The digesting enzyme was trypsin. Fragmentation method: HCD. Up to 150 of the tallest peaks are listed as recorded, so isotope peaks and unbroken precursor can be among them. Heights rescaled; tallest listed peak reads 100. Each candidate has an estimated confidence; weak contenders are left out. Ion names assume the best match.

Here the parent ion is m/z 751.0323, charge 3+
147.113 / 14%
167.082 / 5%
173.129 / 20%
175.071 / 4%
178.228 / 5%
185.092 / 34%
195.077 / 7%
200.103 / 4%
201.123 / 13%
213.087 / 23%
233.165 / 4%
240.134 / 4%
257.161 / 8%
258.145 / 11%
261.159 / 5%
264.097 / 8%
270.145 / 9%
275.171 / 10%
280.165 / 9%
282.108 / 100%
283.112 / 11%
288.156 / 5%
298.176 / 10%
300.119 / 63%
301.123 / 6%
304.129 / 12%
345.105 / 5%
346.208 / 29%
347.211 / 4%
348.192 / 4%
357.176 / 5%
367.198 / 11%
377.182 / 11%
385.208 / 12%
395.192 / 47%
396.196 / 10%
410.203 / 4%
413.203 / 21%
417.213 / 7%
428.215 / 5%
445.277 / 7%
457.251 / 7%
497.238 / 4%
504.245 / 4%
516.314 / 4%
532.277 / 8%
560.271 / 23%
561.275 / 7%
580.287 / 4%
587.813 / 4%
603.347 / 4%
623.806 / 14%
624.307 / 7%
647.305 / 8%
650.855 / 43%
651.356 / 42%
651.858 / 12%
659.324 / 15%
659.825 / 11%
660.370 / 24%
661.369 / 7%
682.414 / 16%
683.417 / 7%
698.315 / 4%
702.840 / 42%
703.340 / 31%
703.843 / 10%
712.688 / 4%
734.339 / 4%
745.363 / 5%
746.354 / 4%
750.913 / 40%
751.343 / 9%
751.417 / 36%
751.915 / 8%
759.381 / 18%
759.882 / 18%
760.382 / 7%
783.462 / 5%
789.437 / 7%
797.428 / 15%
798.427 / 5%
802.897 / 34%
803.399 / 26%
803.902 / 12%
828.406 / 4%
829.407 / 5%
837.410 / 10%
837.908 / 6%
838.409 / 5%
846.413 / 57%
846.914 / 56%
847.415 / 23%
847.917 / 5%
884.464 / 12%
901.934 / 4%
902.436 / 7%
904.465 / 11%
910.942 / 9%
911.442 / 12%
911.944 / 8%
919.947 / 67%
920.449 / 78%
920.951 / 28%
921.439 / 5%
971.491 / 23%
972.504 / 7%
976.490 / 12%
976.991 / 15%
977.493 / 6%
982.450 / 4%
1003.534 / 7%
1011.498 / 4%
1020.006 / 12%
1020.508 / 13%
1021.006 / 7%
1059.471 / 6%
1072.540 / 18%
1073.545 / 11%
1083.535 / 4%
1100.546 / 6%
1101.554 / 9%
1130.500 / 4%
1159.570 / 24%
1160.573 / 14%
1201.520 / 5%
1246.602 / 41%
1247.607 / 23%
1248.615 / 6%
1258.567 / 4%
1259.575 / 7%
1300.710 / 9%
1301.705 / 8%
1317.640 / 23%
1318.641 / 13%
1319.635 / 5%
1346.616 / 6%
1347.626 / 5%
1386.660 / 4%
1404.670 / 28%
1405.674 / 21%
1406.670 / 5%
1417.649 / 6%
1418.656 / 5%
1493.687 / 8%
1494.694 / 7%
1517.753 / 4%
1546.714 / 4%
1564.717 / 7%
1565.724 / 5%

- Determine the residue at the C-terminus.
  K (lysine).

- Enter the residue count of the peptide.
  23 residues.

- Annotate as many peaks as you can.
  m/z 282.108: b3-H2O
m/z 920.449: y19++ iso1
m/z 919.947: y19++
m/z 300.119: b3
m/z 846.413: y18++
m/z 846.914: y18++ iso1
m/z 395.192: b4-H2O
m/z 702.840: y15++
m/z 1246.602: y13
m/z 802.897: y17++
m/z 185.092: a2
m/z 703.340: y15++ iso1
m/z 346.208: y3
m/z 920.951: y19++ iso2
m/z 1404.670: y15
m/z 803.399: y17++ iso1
m/z 660.370: y7
m/z 1159.570: y12
m/z 213.087: b2
m/z 847.415: y18++ iso2
m/z 1247.607: y13 iso1
m/z 1317.640: y14
m/z 560.271: b5
m/z 971.491: y10
m/z 1405.674: y15 iso1
m/z 413.203: b4
m/z 173.129: internal SL-CO
m/z 1072.540: y11
m/z 759.381: y16++
m/z 759.882: y16++ iso1
m/z 797.428: y8
m/z 659.324: y14++
m/z 976.991: y20++ iso1
m/z 623.806: y13++
m/z 1160.573: y12 iso1
m/z 147.113: y1
m/z 1318.641: y14 iso1
m/z 1020.508: y21++ iso1
m/z 201.123: internal SL
m/z 976.490: y20++
m/z 803.902: y17++ iso2
m/z 1020.006: y21++
m/z 911.442: y19-NH3++
m/z 385.208: a4
m/z 884.464: y9
m/z 258.145: y2-NH3
m/z 283.112: b3-H2O iso1
m/z 659.825: y14++ iso1
m/z 1073.545: y11 iso1
m/z 396.196: b4-H2O iso1
m/z 703.843: y15++ iso2
m/z 298.176: internal PSL
m/z 275.171: y2
m/z 837.410: y18-H2O++
m/z 910.942: y19-H2O++
m/z 280.165: internal PSL-H2O
m/z 270.145: internal SSL-H2O
m/z 647.305: b6
m/z 532.277: a5
m/z 911.944: y19-NH3++ iso1
m/z 257.161: y2-H2O
m/z 624.307: y13++ iso1
m/z 760.382: y16++ iso2
m/z 445.277: y4
m/z 661.369: y7 iso1
m/z 561.275: b5 iso1
m/z 1021.006: y21++ iso2
m/z 195.077: b2-H2O
m/z 837.908: y18-H2O++ iso1
m/z 301.123: b3 iso1
m/z 977.493: y20++ iso2
m/z 1248.615: y13 iso2
m/z 847.917: y18++ iso3
m/z 1319.635: y14 iso2
m/z 829.407: b8-H2O
m/z 261.159: internal LF
m/z 838.409: y18-H2O++ iso2
m/z 798.427: y8 iso1
m/z 1406.670: y15 iso2
m/z 288.156: internal SSL
m/z 745.363: precursor-NH3+++
m/z 603.347: y6
m/z 580.287: y12++
m/z 175.071: internal SS
m/z 1386.660: y15-H2O
m/z 348.192: internal SLF
m/z 712.688: y22+++
m/z 233.165: internal LF-CO
m/z 516.314: y5
m/z 1011.498: y21-NH3++
m/z 347.211: y3 iso1
m/z 200.103: internal AQ
m/z 734.339: b7
m/z 1517.753: y16

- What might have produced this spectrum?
  1) DPSLFSSLSASSTSSHGSAVAQK	firm, 99%